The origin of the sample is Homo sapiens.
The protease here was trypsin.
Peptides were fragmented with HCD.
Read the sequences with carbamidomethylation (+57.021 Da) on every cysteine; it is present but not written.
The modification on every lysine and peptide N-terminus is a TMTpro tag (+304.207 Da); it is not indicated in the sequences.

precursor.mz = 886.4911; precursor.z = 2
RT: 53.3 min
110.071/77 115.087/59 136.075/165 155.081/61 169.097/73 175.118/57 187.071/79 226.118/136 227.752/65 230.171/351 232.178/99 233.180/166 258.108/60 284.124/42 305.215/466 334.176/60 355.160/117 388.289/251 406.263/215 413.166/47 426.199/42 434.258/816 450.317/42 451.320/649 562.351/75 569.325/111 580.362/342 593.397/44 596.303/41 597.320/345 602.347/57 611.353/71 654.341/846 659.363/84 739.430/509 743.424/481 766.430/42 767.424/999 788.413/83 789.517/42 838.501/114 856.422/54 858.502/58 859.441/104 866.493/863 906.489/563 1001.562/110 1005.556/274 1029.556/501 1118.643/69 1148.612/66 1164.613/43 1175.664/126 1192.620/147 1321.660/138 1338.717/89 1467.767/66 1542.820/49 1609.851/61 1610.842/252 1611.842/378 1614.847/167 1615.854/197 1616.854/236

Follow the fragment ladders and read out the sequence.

With a charge of 2+, the precursor at m/z 886.4911 amounts to 1770.968 Da as a neutral molecule.

y fragments, read from the C-terminus, starting with one water and one proton (19.018):
y1 451.320: +432.302 = K(+304.21)
y2 580.362: +129.042 = E
y3 743.424: +163.062 = Y
y4 906.489: +163.065 = Y
y5 1005.556: +99.067 = V
y6 1118.643: +113.087 = L/I
y7 1175.664: +57.021 = G
y8 1338.717: +163.053 = Y
How far from the last y ion to MH+? 433.26 = E with the terminal +304.21

The b series goes from the N-terminus, and its starting value is a proton (1.007):
b1 434.258: +433.251 = E with the terminal +304.21
b2 597.320: +163.062 = Y
b3 654.341: +57.021 = G
b4 767.424: +113.083 = L/I
b5 866.493: +99.069 = V
b6 1029.556: +163.063 = Y
b7 1192.620: +163.064 = Y
b8 1321.660: +129.040 = E
Mass difference, last b ion to MH+ minus H2O: 432.30 = K(+304.21)

EYGIVYYEK matches; calculated mass 1770.969 Da. These steps cannot tell L from I.

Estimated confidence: almost certain
Marked peaks: 136.075 immonium Y; 305.215 tag ion; 334.176 internal YGI; 406.263 a1; 426.199 internal VYY; 434.258 b1; 451.320 y1; 562.351 y2-H2O; 569.325 a2; 580.362 y2; 597.320 b2; 654.341 b3; 739.430 a4; 743.424 y3; 767.424 b4; 838.501 a5; 866.493 b5; 906.489 y4; 1001.562 a6; 1005.556 y5; 1029.556 b6; 1118.643 y6; 1175.664 y7; 1192.620 b7; 1321.660 b8; 1338.717 y8